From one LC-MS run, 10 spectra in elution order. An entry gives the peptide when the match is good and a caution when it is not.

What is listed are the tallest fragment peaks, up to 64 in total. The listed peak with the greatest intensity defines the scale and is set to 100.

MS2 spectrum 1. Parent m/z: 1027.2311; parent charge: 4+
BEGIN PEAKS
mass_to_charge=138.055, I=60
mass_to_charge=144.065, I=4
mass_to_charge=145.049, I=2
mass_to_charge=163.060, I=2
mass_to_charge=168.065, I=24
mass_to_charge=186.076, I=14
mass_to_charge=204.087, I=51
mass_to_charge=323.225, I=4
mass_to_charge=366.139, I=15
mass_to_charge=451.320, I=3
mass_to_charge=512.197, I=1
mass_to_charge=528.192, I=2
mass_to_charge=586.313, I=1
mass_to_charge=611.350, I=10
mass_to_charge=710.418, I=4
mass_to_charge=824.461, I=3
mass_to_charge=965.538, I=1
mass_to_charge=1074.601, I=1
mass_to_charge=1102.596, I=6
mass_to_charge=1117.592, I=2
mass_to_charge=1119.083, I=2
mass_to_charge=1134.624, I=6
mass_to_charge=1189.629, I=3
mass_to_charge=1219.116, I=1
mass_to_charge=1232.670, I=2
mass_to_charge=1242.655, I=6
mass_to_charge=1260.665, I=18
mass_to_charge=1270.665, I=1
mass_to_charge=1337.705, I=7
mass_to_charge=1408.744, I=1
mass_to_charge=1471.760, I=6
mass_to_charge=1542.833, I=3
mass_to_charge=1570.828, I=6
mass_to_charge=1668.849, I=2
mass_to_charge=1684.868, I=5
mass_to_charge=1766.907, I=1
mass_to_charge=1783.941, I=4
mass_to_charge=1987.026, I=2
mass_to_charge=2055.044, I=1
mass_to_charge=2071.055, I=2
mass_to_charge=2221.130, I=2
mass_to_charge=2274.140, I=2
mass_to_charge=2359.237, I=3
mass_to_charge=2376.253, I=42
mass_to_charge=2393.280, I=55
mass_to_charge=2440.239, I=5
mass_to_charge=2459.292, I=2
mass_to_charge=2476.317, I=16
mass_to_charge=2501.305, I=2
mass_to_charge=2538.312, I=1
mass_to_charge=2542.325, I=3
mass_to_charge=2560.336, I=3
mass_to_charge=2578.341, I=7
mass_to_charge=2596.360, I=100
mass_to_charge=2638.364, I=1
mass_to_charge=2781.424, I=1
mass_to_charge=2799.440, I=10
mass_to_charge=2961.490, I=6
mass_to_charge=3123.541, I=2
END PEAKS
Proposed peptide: unknown

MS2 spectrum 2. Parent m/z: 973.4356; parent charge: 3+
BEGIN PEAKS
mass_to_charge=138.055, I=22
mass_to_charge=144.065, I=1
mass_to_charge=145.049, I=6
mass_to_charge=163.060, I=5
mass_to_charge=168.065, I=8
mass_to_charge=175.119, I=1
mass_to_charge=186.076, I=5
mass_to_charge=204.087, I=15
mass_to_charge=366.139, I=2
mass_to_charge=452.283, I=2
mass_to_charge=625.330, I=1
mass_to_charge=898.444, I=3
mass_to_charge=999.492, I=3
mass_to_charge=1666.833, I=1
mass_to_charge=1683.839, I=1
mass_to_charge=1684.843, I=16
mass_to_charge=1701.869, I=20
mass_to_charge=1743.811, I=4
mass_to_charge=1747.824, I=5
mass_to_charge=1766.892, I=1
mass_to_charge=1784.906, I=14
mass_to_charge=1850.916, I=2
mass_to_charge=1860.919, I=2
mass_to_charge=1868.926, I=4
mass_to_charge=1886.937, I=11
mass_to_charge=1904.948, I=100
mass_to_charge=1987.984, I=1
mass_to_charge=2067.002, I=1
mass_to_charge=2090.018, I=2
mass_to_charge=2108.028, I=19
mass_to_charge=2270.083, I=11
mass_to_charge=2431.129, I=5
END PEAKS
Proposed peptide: [TMTpro]-FN[Glycan:HexNAc2Hex5]HTC[Carbamidomethyl]LTFTTR 90%
Chemical formula: C115[13C]7H193N21[15N]2O56S
Theoretical neutral mass: 2917.2858 Da
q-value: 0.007
Source protein: RCG59981 (Elfn2, A6HSL8)
Residues: 370-380
Organism: Rattus norvegicus
Marked peaks: oxonium HexNAc fragment 138.055 | oxonium HexNAc fragment 144.065 | oxonium HexNAc-2H2O 168.065 | y(1) 175.119 | oxonium HexNAc-H2O 186.076 | oxonium HexNAc 204.087 | oxonium HexHexNAc 366.139 | b(1) 452.283 | y(5) 625.330 | y(7) 898.444 | y(8) 999.492 | Y0 1701.869 | Y1 1904.948 | Y2 2108.028 | Y3 2270.083

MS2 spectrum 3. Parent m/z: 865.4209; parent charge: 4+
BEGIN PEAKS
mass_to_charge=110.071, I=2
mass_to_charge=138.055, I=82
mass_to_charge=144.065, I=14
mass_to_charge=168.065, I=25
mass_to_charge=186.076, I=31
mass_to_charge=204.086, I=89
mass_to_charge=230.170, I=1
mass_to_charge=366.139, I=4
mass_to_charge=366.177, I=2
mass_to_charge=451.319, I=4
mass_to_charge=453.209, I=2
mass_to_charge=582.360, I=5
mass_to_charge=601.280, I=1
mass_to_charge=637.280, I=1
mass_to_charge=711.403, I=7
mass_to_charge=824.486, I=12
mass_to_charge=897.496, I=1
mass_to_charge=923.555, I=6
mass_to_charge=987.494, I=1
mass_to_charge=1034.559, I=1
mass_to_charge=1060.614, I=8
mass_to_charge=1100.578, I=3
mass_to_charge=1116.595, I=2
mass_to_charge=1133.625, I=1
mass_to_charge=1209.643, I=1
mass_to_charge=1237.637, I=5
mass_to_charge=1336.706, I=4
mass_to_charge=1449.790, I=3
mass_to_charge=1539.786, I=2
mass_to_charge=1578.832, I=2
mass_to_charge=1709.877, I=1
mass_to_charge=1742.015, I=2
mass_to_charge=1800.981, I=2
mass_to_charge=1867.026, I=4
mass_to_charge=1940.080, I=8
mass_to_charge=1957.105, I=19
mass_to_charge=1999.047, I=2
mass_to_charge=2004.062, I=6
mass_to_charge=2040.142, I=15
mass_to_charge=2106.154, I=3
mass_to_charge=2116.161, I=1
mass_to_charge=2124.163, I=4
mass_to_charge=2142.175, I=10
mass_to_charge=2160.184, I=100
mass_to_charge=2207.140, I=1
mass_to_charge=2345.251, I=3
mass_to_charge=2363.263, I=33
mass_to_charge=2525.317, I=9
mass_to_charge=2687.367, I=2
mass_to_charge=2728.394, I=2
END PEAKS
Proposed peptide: [TMTpro]-TN[Glycan:HexNAc5Hex3]YTLHVIEMK[TMTpro] 90%
Chemical formula: C134[13C]14H242N22[15N]4O64S
Theoretical neutral mass: 3457.6553 Da
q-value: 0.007
Source protein: Glutamate receptor 1 (Gria1, P19490)
Residues: 362-372
Organism: Rattus norvegicus
Marked peaks: imm. H 110.071 | oxonium HexNAc fragment 138.055 | oxonium HexNAc fragment 144.065 | oxonium HexNAc-2H2O 168.065 | oxonium HexNAc-H2O 186.076 | oxonium HexNAc 204.086 | oxonium HexHexNAc 366.139 | y(1) 451.319 | y(2) 582.360 | y(3) 711.403 | y(4) 824.486 | b(5) 897.496 | y(5) 923.555 | b(6) 1034.559 | y(6) 1060.614 | b(7)-NH3 1116.595 | b(7) 1133.625 | Y0 1957.105 | Y1 2160.184 | Y2 2363.263 | Y3 2525.317 | Y4 2687.367

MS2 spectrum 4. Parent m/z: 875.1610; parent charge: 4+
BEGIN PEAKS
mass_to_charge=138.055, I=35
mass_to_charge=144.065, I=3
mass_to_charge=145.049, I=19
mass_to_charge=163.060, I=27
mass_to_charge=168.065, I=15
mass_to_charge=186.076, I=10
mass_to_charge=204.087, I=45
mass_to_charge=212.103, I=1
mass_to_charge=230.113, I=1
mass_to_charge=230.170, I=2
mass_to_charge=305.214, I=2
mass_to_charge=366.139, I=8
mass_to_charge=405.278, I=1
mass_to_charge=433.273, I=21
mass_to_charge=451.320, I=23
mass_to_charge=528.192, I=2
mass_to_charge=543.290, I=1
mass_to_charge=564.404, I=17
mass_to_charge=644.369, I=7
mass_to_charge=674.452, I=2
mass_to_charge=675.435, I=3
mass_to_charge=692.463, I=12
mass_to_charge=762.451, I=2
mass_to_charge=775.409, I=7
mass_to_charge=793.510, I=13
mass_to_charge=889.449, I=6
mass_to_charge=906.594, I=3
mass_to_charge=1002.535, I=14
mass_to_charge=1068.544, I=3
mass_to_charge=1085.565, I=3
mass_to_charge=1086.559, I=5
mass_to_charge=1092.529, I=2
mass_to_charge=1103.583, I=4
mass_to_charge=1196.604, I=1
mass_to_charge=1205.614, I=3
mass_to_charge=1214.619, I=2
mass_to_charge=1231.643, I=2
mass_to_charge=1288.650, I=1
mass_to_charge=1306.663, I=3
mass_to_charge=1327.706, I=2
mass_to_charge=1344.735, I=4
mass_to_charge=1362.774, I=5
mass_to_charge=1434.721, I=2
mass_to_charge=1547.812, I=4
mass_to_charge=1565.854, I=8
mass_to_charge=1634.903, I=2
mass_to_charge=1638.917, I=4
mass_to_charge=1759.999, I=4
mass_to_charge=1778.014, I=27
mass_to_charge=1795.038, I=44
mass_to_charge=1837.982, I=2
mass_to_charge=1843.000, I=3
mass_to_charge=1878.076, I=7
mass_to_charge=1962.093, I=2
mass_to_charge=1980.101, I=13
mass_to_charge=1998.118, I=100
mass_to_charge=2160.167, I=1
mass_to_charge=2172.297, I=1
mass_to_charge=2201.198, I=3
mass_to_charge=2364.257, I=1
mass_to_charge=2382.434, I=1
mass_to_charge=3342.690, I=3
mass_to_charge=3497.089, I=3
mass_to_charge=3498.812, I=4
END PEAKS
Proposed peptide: [TMTpro]-QPNMN[Glycan:HexNAc2Hex8]LTQLK[TMTpro] 90%
Chemical formula: C130[13C]14H243N19[15N]4O72S
Theoretical neutral mass: 3496.6132 Da
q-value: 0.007
Source protein: Serum paraoxonase/arylesterase 2 (Pon2, Q6AXM8)
Residues: 250-259
Organism: Rattus norvegicus
Marked peaks: oxonium HexNAc fragment 138.055 | oxonium HexNAc fragment 144.065 | oxonium HexNAc-2H2O 168.065 | oxonium HexNAc-H2O 186.076 | oxonium HexNAc 204.087 | internal-PN 212.103 | internal-TQ 230.113 | whole tag 305.214 | oxonium HexHexNAc 366.139 | a(1) 405.278 | b(1) 433.273 | y(1) 451.320 | oxonium Hex2HexNAc 528.192 | y(2) 564.404 | b(3) 644.369 | y(3)-H2O 674.452 | y(3)-NH3 675.435 | y(3) 692.463 | b(4) 775.409 | y(4) 793.510 | b(5) 889.449 | y(5) 906.594 | b(6) 1002.535 | b(7)-H2O 1085.565 | b(7)-NH3 1086.559 | b(7) 1103.583 | b(8)-NH3 1214.619 | b(8) 1231.643 | b(9)-NH3 1327.706 | b(9) 1344.735 | y(9) 1362.774 | Y0 1795.038 | Y1 1998.118 | Y2 2201.198

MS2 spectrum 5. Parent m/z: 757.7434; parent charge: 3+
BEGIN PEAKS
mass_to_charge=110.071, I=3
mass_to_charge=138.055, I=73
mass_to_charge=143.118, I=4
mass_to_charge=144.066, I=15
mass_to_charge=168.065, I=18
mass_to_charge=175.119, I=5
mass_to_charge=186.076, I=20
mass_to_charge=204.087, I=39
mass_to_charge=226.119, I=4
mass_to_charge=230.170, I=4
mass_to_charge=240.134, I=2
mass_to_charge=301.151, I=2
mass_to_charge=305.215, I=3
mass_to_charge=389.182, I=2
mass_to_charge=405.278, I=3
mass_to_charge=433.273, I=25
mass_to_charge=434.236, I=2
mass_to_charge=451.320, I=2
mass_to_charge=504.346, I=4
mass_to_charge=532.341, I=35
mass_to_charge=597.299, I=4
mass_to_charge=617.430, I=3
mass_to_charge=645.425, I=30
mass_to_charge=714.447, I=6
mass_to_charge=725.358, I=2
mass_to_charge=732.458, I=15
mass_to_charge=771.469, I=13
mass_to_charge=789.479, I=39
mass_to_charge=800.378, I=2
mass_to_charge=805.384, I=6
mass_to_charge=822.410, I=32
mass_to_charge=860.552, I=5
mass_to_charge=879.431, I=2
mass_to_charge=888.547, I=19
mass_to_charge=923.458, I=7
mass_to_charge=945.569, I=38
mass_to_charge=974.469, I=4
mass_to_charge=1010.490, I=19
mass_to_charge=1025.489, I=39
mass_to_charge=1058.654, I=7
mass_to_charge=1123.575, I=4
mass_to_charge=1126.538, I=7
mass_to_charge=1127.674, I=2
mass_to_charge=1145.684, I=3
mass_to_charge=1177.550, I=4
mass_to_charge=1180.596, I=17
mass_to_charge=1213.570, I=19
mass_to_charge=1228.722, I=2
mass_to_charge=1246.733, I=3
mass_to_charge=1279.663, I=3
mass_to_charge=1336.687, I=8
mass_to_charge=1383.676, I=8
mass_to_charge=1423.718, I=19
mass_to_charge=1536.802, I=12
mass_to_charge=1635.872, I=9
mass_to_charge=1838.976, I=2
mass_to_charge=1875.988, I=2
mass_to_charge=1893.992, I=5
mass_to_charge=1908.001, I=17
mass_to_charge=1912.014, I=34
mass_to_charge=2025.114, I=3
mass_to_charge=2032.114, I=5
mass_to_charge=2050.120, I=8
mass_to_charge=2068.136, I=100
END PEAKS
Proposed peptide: [TMTpro]-QVISGVGISTPQYSTAR + O-linked sugar of composition HexNAc1 (+203.079 Da) (site open) 90%
Marked peaks: oxonium HexNAc fragment 138.055 | oxonium HexNAc fragment 144.066 | oxonium HexNAc-2H2O 168.065 | y(1) 175.119 | oxonium HexNAc-H2O 186.076 | oxonium HexNAc 204.087 | internal-PQ 226.119 | internal-SGVG 301.151 | whole tag 305.215 | internal-PQY 389.182 | a(1) 405.278 | b(1) 433.273 | y(4) 434.236 | a(2) 504.346 | b(2) 532.341 | y(5) 597.299 | a(3) 617.430 | b(3) 645.425 | b(4)-H2O 714.447 | y(6) 725.358 | b(4) 732.458 | b(5)-H2O 771.469 | b(5) 789.479 | y(7)-NH3 805.384 | y(7) 822.410 | a(6) 860.552 | b(6) 888.547 | y(8) 923.458 | b(7) 945.569 | y(9) 1010.490 | b(8) 1058.654 | y(10) 1123.575 | b(9)-H2O 1127.674 | b(9) 1145.684 | y(11) 1180.596 | b(10)-H2O 1228.722 | b(10) 1246.733 | y(12) 1279.663 | y(13) 1336.687 | y(14) 1423.718 | y(15) 1536.802 | y(16) 1635.872 | Y0 2068.136

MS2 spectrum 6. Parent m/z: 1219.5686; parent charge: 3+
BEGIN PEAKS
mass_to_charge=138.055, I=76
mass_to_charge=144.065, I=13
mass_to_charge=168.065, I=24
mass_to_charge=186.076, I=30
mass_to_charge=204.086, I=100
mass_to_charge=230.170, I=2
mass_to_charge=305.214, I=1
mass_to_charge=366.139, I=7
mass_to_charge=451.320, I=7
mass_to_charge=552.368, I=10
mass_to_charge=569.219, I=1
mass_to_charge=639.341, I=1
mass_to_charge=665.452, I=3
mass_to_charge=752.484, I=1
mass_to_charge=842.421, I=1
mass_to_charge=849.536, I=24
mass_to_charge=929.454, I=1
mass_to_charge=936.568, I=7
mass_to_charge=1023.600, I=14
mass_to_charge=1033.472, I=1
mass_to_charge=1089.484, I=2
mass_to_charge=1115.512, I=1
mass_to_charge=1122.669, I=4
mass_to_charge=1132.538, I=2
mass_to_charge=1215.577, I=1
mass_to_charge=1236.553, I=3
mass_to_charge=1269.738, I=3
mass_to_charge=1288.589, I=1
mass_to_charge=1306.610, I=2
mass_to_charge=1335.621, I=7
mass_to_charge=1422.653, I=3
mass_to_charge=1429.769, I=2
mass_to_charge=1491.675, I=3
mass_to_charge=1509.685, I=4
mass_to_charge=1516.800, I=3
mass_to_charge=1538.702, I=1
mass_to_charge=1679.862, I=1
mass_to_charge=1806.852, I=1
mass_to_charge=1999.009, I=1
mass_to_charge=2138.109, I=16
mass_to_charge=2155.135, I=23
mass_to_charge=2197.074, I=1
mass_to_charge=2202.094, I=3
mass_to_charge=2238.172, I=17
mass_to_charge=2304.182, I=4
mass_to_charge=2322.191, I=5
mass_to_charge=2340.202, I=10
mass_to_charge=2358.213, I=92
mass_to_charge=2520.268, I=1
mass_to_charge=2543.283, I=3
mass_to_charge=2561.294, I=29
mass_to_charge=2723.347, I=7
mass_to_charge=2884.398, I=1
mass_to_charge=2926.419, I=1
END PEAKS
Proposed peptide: [TMTpro]-GN[Glycan:HexNAc5Hex3]YSC[Carbamidomethyl]FVSSPSITK[TMTpro] 90%
Chemical formula: C141[13C]14H248N24[15N]4O69S
Theoretical neutral mass: 3655.6830 Da
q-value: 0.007
Source protein: Contactin-1 (Cntn1, Q63198)
Residues: 207-220
Organism: Rattus norvegicus
Marked peaks: oxonium HexNAc fragment 138.055 | oxonium HexNAc fragment 144.065 | oxonium HexNAc-2H2O 168.065 | oxonium HexNAc-H2O 186.076 | oxonium HexNAc 204.086 | whole tag 305.214 | oxonium HexHexNAc 366.139 | y(1) 451.320 | y(2) 552.368 | b(3) 639.341 | y(3) 665.452 | y(4) 752.484 | y(5) 849.536 | y(6) 936.568 | y(7) 1023.600 | b(6) 1033.472 | b(7)-NH3 1115.512 | y(8) 1122.669 | b(7) 1132.538 | y(9) 1269.738 | b(9)-H2O 1288.589 | b(9) 1306.610 | y(10) 1429.769 | y(11) 1516.800 | y(12) 1679.862 | Y0 2155.135 | Y1 2358.213 | Y2 2561.294 | Y3 2723.347

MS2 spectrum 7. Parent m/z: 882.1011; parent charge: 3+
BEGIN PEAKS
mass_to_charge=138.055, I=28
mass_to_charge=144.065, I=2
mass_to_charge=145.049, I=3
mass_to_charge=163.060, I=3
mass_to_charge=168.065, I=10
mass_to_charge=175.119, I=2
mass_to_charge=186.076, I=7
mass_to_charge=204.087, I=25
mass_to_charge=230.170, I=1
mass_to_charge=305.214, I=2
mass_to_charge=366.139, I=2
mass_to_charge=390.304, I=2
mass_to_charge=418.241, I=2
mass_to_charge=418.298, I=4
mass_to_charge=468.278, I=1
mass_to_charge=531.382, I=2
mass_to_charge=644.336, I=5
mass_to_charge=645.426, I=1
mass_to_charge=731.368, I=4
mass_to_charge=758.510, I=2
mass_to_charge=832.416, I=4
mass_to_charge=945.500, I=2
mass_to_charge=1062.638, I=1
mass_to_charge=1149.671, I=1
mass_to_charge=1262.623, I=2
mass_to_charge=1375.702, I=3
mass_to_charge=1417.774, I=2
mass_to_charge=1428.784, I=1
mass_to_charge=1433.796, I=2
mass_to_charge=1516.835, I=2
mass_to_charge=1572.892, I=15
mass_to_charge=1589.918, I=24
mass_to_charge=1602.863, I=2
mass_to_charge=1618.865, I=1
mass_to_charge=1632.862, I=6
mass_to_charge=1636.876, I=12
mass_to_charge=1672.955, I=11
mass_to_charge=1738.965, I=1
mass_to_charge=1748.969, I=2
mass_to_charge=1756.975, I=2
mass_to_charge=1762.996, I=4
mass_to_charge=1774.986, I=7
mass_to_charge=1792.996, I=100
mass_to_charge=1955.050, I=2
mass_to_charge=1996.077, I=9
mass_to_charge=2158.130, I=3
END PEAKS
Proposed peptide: [TMTpro]-LLN[Glycan:HexNAc2Hex4]LTSPEATAR 90%
Chemical formula: C103[13C]7H187N19[15N]2O52
Theoretical neutral mass: 2643.2810 Da
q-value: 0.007
Marked peaks: oxonium HexNAc fragment 138.055 | oxonium HexNAc fragment 144.065 | oxonium HexNAc-2H2O 168.065 | y(1) 175.119 | oxonium HexNAc-H2O 186.076 | oxonium HexNAc 204.087 | whole tag 305.214 | oxonium HexHexNAc 366.139 | a(1) 390.304 | y(4) 418.241 | b(1) 418.298 | b(2) 531.382 | y(6) 644.336 | b(3) 645.426 | y(7) 731.368 | b(4) 758.510 | y(8) 832.416 | y(9) 945.500 | Y0 1589.918 | Y1 1792.996 | Y2 1996.077 | Y3 2158.130

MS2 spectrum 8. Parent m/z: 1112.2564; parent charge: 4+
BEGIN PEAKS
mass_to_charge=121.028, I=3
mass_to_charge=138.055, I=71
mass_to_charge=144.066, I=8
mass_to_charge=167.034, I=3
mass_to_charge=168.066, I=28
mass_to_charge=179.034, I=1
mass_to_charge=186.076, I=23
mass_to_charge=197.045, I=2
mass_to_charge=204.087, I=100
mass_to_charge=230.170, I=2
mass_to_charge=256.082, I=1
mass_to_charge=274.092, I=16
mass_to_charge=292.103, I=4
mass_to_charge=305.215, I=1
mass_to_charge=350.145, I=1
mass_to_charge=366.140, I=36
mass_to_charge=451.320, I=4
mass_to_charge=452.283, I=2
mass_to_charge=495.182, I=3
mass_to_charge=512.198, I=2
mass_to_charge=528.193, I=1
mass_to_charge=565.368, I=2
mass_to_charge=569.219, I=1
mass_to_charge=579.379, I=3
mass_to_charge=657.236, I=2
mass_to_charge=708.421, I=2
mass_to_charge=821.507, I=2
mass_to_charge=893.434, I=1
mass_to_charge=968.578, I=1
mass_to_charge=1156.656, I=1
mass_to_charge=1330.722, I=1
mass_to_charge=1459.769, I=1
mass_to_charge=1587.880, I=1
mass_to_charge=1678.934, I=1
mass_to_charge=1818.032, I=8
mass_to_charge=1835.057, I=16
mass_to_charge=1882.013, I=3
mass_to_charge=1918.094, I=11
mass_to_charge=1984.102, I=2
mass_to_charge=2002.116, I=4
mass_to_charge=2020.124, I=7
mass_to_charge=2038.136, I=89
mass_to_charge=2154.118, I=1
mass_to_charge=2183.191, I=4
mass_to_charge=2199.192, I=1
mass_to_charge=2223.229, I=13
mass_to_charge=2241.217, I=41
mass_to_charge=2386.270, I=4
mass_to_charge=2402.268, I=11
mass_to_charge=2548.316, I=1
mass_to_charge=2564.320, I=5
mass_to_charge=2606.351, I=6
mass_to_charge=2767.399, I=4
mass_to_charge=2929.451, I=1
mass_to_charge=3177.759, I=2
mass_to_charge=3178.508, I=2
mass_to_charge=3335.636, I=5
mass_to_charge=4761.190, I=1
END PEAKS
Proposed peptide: [TMTpro]-FINSTFLEQK[TMTpro] carrying about 2611 Da of N-glycan of unsettled composition 90%
Marked peaks: oxonium HexNAc fragment 138.055 | oxonium HexNAc fragment 144.066 | oxonium HexNAc-2H2O 168.066 | oxonium HexNAc-H2O 186.076 | oxonium HexNAc 204.087 | oxonium NeuAc-H2O 274.092 | oxonium NeuAc 292.103 | whole tag 305.215 | oxonium HexHexNAc 366.140 | y(1) 451.320 | b(1) 452.283 | oxonium Hex2HexNAc 528.193 | b(2) 565.368 | y(2) 579.379 | oxonium HexHexNAcNeuAc 657.236 | y(3) 708.421 | y(4) 821.507 | y(5) 968.578 | y(7) 1156.656 | Y0 1835.057 | Y1 2038.136 | Y2 2241.217

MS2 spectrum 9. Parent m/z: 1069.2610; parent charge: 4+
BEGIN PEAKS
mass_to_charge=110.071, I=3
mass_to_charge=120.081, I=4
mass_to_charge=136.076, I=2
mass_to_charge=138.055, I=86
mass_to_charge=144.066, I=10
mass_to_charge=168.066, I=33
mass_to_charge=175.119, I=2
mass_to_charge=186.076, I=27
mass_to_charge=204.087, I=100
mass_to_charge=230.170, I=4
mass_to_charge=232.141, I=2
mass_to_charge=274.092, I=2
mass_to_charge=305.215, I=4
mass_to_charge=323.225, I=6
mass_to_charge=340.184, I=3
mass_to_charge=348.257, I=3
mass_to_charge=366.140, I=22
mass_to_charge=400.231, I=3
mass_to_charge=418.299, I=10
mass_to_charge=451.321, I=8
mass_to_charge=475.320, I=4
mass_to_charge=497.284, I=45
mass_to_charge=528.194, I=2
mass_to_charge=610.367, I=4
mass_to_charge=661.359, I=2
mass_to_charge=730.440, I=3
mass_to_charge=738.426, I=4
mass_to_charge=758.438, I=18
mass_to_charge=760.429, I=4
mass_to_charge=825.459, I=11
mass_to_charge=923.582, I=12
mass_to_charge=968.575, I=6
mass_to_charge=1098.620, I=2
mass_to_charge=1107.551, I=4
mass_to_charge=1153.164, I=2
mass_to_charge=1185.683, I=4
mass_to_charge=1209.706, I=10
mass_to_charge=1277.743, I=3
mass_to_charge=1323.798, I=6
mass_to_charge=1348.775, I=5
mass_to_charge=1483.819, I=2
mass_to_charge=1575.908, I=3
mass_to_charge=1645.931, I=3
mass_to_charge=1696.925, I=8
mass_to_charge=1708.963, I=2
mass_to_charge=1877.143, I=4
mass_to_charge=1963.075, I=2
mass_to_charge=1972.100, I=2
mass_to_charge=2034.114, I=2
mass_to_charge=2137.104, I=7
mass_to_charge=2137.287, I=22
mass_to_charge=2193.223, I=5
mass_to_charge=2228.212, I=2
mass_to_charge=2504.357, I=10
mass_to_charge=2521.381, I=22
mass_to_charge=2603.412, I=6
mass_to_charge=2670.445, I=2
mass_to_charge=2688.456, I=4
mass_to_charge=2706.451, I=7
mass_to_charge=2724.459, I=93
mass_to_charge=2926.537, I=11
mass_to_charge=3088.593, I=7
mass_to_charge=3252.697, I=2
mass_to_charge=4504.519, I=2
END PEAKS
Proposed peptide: [TMTpro]-IGPGEPLELLC[Carbamidomethyl]NVSGALPPAGR with an N-glycan of about 1753 Da, composition not settled 90%
Marked peaks: oxonium HexNAc fragment 138.055 | oxonium HexNAc fragment 144.066 | oxonium HexNAc-2H2O 168.066 | y(1) 175.119 | oxonium HexNAc-H2O 186.076 | oxonium HexNAc 204.087 | y(2) 232.141 | whole tag 305.215 | internal-EPL 340.184 | oxonium HexHexNAc 366.140 | y(4) 400.231 | b(1) 418.299 | b(2) 475.320 | y(5) 497.284 | oxonium Hex2HexNAc 528.194 | y(6) 610.367 | a(5) 730.440 | y(8) 738.426 | b(5) 758.438 | y(9) 825.459 | b(7) 968.575 | b(10) 1323.798 | b(11) 1483.819 | b(13) 1696.925 | Y0 2521.381 | Y1 2724.459

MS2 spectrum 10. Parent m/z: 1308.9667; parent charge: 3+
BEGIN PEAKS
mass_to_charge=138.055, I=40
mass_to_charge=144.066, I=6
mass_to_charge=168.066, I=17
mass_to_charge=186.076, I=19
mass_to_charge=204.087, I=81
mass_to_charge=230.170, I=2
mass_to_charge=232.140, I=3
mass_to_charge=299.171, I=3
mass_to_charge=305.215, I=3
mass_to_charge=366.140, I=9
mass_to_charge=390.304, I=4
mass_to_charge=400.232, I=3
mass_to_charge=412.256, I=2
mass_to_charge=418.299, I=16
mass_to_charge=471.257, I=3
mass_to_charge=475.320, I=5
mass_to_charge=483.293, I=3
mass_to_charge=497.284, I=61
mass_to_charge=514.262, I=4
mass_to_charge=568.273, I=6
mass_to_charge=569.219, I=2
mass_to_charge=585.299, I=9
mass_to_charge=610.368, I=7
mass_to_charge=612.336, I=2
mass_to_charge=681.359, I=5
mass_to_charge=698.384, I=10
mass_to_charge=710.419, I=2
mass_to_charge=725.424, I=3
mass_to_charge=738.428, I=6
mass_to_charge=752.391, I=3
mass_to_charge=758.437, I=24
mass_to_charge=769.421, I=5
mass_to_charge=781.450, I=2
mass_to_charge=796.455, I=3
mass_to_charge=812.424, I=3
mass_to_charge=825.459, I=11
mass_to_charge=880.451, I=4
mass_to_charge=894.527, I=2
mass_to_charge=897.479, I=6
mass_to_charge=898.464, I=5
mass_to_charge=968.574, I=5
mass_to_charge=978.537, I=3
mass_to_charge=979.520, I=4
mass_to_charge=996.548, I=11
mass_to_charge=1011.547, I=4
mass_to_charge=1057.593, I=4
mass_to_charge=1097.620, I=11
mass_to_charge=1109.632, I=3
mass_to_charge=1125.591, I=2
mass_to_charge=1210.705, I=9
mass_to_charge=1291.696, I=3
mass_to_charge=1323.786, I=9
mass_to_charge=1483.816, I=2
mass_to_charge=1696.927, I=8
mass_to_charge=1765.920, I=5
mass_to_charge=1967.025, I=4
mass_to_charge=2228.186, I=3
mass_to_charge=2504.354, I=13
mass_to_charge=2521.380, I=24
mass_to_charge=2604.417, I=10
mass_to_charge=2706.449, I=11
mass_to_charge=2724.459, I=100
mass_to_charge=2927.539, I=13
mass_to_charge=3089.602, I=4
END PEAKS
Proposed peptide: [TMTpro]-IGPGEPLELLC[Carbamidomethyl]NVSGALPPAGR plus an N-glycan near 1404 Da; its composition is open 90%
Marked peaks: oxonium HexNAc fragment 138.055 | oxonium HexNAc fragment 144.066 | oxonium HexNAc-2H2O 168.066 | oxonium HexNAc-H2O 186.076 | oxonium HexNAc 204.087 | y(2) 232.140 | whole tag 305.215 | oxonium HexHexNAc 366.140 | a(1) 390.304 | y(4) 400.232 | b(1) 418.299 | b(2) 475.320 | y(5) 497.284 | y(6) 610.368 | y(8) 738.428 | b(5) 758.437 | y(9) 825.459 | b(7) 968.574 | b(8) 1097.620 | b(9) 1210.705 | b(10) 1323.786 | b(11) 1483.816 | b(13) 1696.927 | Y0 2521.380 | Y1 2724.459 | Y2 2927.539 | Y3 3089.602

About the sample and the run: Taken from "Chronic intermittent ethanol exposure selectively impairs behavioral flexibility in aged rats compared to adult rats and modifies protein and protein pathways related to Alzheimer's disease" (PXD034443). Sample: Rattus norvegicus. Hippocampus homogenized in 8 M urea/HEPES by sonication, reduced with TCEP, alkylated with iodoacetamide, trypsin digested; TMTpro labelled, fractionated, phosphopeptides enriched for phospho runs; analysed on Q Exactive HF. Sample details: material: hippocampus; time: young adult (8 weeks old at start); tmt mix: ethanol gavage and water gavage rats; fraction: 7. The protease used was trypsin. Source instrument: Q Exactive HF.